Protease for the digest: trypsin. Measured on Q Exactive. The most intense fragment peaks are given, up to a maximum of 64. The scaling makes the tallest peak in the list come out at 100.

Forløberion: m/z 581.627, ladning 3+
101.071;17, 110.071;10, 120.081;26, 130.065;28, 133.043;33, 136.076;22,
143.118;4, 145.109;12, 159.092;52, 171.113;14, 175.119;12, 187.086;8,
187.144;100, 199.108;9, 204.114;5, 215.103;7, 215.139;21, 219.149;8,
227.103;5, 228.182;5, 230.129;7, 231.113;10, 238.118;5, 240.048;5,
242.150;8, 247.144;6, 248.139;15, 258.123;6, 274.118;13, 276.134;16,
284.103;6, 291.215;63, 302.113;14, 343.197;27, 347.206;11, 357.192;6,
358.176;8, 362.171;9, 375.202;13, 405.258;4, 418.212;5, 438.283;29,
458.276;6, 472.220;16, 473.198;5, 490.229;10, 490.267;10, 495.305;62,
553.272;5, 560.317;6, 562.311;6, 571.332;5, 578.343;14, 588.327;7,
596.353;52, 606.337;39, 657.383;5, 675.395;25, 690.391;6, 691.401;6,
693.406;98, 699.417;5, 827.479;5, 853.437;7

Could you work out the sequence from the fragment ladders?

The precursor's neutral mass is 1741.859 Da, given m/z 581.627 and charge 3+.

Start at 19.018 (water plus a proton) and follow the y series from the C-terminus:
y1 291.215: +272.197 = K(+144.10)
y2 438.283: +147.068 = F
y3 495.305: +57.022 = G
y4 596.353: +101.048 = T
y5 693.406: +97.053 = P
y6 853.437: +160.031 = C(+57.02)
MH+ exceeds the last y ion by 889.43, corresponding to unidentified residues

In the b series, reading runs from the N-terminus and begins at a proton (1.007):
b2 215.139: +214.132 = a gap that could be L/I + T
b3 343.197: +128.058 = Q
b4 490.267: +147.070 = F

Joining the ladders at b 490.267 and y 853.437: 400.17 = unidentified residues

Sequence with mass gaps: <214.132>QF<400.17>C(cam)PTGFK(itraq4).

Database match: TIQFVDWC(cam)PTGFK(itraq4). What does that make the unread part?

The gap of 214.132 is TI, calculated 214.132.
The gap of 400.17 is VDW, calculated 400.175.
Whole peptide: calculated 1741.862 Da, measured 1741.859.

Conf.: near certain
Peak labels: 101.071: immonium Q, 120.081: immonium F, 133.043: immonium C(cam), 145.109: tag ion, 159.092: immonium W, 171.113: internal PT-CO, 187.144: a2, 199.108: internal PT, 215.103: internal VD, 215.139: b2, 219.149: internal FV-CO, 242.150: internal IQ, 247.144: internal FV, 248.139: internal QF-CO, 274.118: internal DW-CO, 276.134: internal QF, 291.215: y1, 302.113: internal DW, 343.197: b3, 347.206: y5++, 362.171: internal FVD, 375.202: internal QFV, 418.212: y6-H2O++, 438.283: y2, 490.229: internal QFVD, 490.267: b4, 495.305: y3, 578.343: y4-H2O, 596.353: y4, 675.395: y5-H2O, 693.406: y5, 853.437: y6